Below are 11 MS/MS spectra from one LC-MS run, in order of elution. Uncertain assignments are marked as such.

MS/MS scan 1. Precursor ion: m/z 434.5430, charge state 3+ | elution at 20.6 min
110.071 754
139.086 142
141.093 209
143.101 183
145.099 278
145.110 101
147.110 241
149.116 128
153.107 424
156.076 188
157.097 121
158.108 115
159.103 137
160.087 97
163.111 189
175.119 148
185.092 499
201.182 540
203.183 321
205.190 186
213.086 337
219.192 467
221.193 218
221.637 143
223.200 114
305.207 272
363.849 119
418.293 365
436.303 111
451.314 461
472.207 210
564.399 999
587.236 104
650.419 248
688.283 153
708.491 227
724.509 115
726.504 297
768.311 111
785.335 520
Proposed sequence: [+304.2054]-PDPTDC[+57.0215]HR (prob. 0.90)
Mods: an iTRAQ 8-plex tag on the N-terminus and carbamidomethylation on C6
Error: -5.0 ppm
Peptide ends: one end was not made by the enzyme
Explained peaks: 175.119 = y1, 472.207 = y3, 587.236 = y4, 688.283 = y5, 785.335 = y6, 768.311 = y6-NH3, 110.071 = immonium H

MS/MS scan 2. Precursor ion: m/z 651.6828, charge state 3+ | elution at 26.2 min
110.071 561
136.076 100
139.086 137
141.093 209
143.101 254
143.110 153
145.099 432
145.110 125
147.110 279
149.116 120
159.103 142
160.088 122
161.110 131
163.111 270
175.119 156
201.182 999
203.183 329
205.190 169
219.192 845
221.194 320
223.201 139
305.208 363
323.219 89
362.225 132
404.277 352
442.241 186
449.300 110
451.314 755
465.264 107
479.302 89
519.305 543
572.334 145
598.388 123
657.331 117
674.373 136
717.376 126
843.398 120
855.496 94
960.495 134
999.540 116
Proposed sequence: [+304.2054]-VDPTENHEQFK[+304.2054] picked at isotope +1 (prob. 0.99)
Mods: an iTRAQ 8-plex tag on the N-terminus and an iTRAQ 8-plex tag on K11
Explained peaks: 451.314 = y1, 598.388 = y2, 855.496 = y4, 717.376 = y9^2, 404.277 = b1, 519.305 = b2, 960.495 = b6, 110.071 = immonium H

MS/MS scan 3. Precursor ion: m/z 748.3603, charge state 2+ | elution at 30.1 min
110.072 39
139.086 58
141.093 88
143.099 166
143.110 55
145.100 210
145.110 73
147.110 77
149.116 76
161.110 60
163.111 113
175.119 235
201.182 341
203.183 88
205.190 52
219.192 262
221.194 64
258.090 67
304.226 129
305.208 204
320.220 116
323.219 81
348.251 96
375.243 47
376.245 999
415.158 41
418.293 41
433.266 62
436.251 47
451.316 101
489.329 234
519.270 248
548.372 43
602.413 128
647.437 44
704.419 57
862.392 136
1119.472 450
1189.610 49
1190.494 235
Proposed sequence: [+304.2054]-APC[+57.0215]PMDC[+57.0215]AIR picked at isotope +1 (prob. 0.65); or something else (prob. 0.35)
Explained peaks: 175.119 = y1, 519.270 = y4, 862.392 = y7, 1119.472 = y9, 376.245 = b1, 348.251 = a1

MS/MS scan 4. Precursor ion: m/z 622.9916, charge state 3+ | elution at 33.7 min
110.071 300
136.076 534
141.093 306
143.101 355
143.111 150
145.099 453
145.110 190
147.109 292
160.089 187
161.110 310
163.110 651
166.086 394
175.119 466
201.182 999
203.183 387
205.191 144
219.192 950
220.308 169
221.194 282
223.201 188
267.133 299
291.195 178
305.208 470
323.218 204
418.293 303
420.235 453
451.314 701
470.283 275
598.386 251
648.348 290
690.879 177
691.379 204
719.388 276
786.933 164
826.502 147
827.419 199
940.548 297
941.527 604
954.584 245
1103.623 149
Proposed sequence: [+304.2054]-SK[+304.2054]DTPAGDGYTF (prob. 0.80); or something else (prob. 0.20)
Explained peaks: 166.086 = y1, 267.133 = y2, 470.283 = b3^2, 690.879 = b8^2, 719.388 = b9^2, 136.076 = immonium Y, 691.379 = b8^2 13C

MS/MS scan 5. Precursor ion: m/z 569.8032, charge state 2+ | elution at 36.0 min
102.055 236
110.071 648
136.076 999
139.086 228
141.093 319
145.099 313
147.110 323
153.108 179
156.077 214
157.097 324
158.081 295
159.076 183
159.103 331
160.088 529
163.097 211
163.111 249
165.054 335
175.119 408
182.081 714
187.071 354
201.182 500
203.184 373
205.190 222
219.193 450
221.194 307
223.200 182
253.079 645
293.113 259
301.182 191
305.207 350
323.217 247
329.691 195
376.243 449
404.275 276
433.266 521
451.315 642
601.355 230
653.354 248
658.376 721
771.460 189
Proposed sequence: [+304.2054]-AGPAGLGEY (prob. 0.99)
Mods: an iTRAQ 8-plex tag on the N-terminus
Error: -4.8 ppm
Peptide ends: one end was not made by the enzyme
Explained peaks: 182.081 = y1, 376.243 = b1, 433.266 = b2, 601.355 = b4, 658.376 = b5, 771.460 = b6, 293.113 = y2-H2O, 102.055 = immonium E, 136.076 = immonium Y, 305.207 = intact tag

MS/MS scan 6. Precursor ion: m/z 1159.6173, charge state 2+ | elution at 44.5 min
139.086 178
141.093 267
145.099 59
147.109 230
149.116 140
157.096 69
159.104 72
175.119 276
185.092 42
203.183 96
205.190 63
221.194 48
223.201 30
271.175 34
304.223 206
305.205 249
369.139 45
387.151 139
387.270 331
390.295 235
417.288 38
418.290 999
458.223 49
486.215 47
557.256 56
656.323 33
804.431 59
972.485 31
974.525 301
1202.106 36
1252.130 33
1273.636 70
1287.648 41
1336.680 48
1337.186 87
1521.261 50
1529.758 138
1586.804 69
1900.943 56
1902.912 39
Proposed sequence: [+304.2054]-LPSSDVSVGTTVTPTGWGRP (prob. 0.60); or something else (prob. 0.40)
Explained peaks: 1900.943 = y19, 418.290 = b1, 804.431 = b5, 656.323 = y6-NH3, 390.295 = a1, 387.151 = internal PSSD

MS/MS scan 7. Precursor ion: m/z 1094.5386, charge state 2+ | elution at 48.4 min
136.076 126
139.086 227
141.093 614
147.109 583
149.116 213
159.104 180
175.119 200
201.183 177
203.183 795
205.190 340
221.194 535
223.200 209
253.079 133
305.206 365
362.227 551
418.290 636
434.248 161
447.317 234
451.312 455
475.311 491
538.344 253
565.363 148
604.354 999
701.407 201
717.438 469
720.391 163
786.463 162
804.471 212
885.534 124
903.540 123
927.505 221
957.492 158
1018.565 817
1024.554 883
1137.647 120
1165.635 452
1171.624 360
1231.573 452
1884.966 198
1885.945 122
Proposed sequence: [+304.2054]-LFGYGDGGGGPTQEMLER (prob. 0.60); or something else (prob. 0.40)
Explained peaks: 175.119 = y1, 1231.573 = y12, 418.290 = b1, 565.363 = b2, 957.492 = b6, 136.076 = immonium Y

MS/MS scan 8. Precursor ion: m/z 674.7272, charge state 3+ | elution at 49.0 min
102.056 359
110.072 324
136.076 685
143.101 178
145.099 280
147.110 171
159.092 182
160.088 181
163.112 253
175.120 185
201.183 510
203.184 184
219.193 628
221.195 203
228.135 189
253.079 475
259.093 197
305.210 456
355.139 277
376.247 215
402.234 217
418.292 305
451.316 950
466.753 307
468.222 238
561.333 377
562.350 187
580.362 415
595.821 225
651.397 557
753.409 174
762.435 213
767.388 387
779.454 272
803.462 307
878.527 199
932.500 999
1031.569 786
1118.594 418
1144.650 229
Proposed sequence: [+304.2054]-AGQIEEVIVQAEK[+304.2054] (prob. 0.99)
Mods: an iTRAQ 8-plex tag on the N-terminus and an iTRAQ 8-plex tag on K13
Error: -1.0 ppm
Peptide ends: one end was not made by the enzyme
Explained peaks: 451.316 = y1, 580.362 = y2, 651.397 = y3, 779.454 = y4, 878.527 = y5, 376.247 = b1, 561.333 = b3, 803.462 = b5, 932.500 = b6, 1031.569 = b7, 1144.650 = b8, 562.350 = y2-H2O, 762.435 = y4-NH3, 228.135 = internal VQ, 259.093 = internal EE, 102.056 = immonium E

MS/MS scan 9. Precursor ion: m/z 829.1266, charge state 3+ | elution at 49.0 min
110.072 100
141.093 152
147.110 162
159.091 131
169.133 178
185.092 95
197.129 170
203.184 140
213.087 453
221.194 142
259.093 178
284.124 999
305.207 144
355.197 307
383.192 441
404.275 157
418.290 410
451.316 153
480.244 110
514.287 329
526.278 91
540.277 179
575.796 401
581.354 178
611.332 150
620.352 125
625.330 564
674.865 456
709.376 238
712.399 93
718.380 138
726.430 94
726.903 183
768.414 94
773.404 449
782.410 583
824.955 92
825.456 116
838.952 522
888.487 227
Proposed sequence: [+304.2054]-VTDHQGHAVVSQLVPVPDAVL (prob. 0.99)
Mods: an iTRAQ 8-plex tag on the N-terminus
Error: -2.6 ppm
Peptide ends: one end was not made by the enzyme
Explained peaks: 514.287 = y5, 404.275 = b1, 620.352 = b3, 540.277 = b7^2, 575.796 = b8^2, 625.330 = b9^2, 674.865 = b10^2, 718.380 = b11^2, 782.410 = b12^2, 838.952 = b13^2, 888.487 = b14^2, 709.376 = b11-H2O^2, 773.404 = b12-H2O^2, 169.133 = internal VP-CO, 185.092 = internal PD-CO, 197.129 = internal VP, 213.087 = internal PD, 284.124 = internal PDA, 383.192 = internal VPDA, 480.244 = internal PVPDA, 110.072 = immonium H

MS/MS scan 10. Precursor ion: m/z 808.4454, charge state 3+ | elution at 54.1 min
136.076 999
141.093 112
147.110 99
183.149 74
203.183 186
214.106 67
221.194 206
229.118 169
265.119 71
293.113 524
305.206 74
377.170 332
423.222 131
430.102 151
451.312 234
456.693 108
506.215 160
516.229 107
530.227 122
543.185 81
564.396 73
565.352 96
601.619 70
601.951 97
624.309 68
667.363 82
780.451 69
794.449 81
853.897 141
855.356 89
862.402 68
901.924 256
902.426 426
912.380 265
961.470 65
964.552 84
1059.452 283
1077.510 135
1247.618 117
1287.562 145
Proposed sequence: [+304.2054]-AEWEEAGLGLVAVDDIK[+304.2054] (prob. 0.90)
Mods: an iTRAQ 8-plex tag on the N-terminus and an iTRAQ 8-plex tag on K17
Error: -2.5 ppm
Peptide ends: one end was not made by the enzyme
Explained peaks: 451.312 = y1, 564.396 = y2, 794.449 = y4, 964.552 = y6, 1077.510 = b7, 1247.618 = b9

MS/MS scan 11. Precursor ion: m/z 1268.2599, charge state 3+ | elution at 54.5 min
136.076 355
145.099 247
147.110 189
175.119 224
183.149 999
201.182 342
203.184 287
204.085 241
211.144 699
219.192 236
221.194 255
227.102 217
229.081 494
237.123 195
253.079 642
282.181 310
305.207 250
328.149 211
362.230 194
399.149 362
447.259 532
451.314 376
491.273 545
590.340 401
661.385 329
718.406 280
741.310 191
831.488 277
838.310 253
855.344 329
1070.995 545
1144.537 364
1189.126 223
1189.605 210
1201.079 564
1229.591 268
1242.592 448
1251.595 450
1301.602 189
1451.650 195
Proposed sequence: [+304.2054]-GEVAGLC[+57.0215]GTFTDNQRDDFLTPEGDVENNPIAF (prob. 0.90)
Mods: an iTRAQ 8-plex tag on the N-terminus and carbamidomethylation on C7
Error: -4.1 ppm
Peptide ends: one end was not made by the enzyme
Explained peaks: 237.123 = y2, 447.259 = y4, 1301.602 = y12, 362.230 = b1, 491.273 = b2, 590.340 = b3, 661.385 = b4, 718.406 = b5, 831.488 = b6, 1070.995 = b17^2, 1144.537 = b18^2, 1201.079 = b19^2, 1251.595 = b20^2, 1242.592 = b20-H2O^2, 282.181 = internal PIA, 328.149 = internal TPE, 399.149 = internal PEGD

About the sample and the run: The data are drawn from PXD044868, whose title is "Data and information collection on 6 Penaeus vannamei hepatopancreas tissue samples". The analysed material came from Penaeus vannamei. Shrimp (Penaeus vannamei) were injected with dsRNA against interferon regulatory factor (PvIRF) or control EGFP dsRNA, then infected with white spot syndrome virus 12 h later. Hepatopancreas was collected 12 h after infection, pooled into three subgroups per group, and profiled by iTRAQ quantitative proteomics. The sample: material: hepatopancreas; treatment: white spot syndrome virus infection; time: 12 h post infection. Protein digestion was performed with trypsin. The spectra were recorded on Q Exactive HF.